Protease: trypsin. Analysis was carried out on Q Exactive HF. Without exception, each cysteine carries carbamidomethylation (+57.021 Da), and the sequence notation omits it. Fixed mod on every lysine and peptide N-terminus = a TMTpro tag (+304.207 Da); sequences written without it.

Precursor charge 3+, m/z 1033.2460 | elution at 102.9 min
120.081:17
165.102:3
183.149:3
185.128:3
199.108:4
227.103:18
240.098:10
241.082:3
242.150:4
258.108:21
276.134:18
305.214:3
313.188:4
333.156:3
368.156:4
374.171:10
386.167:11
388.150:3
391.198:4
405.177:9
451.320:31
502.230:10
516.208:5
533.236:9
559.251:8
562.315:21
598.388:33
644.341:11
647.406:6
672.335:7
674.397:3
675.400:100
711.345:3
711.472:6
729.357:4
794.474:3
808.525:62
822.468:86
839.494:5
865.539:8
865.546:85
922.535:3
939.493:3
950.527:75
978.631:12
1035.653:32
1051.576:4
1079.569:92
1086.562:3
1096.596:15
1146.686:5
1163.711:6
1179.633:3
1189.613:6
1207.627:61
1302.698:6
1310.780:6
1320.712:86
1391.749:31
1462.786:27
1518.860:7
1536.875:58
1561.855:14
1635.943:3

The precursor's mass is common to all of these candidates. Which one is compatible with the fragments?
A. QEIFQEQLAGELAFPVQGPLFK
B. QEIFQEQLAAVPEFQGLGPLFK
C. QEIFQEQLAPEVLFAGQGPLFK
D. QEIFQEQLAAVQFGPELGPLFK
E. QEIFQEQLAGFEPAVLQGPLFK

B, that is, QEIFQEQLAAVPEFQGLGPLFK. The b and y ions that match come to 13 for A, 21 for B, 13 for C, 18 for D and 13 for E.

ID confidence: 0.99
Identified fragments: 120.081 (Imm-F), 185.128 (LA internal), 199.108 (PE-CO internal), 227.103 (PE internal), 240.098 (QE-H2O internal), 242.150 (QL internal), 258.108 (QE internal), 276.134 (FQ internal), 305.214 (tag ion), 313.188 (QLA internal), 333.156 (FQG internal), 368.156 (QEQ-H2O internal), 374.171 (PEF internal), 386.167 (QEQ internal), 405.177 (FQE internal), 451.320 (y1), 502.230 (PEFQ internal), 533.236 (FQEQ internal), 559.251 (PEFQG internal), 562.315 (b2), 598.388 (y2), 647.406 (a3), 672.335 (PEFQGL internal), 675.400 (b3), 711.472 (y3), 794.474 (a4), 808.525 (y4), 822.468 (b4), 865.546 (y5), 922.535 (a5), 950.527 (b5), 978.631 (y6), 1035.653 (y7), 1051.576 (a6), 1079.569 (b6), 1146.686 (y8-NH3), 1163.711 (y8), 1179.633 (a7), 1189.613 (b7-H2O), 1207.627 (b7), 1302.698 (b8-H2O), 1310.780 (y9), 1320.712 (b8), 1391.749 (b9), 1462.786 (b10), 1518.860 (y11-H2O), 1536.875 (y11), 1561.855 (b11), 1635.943 (y12)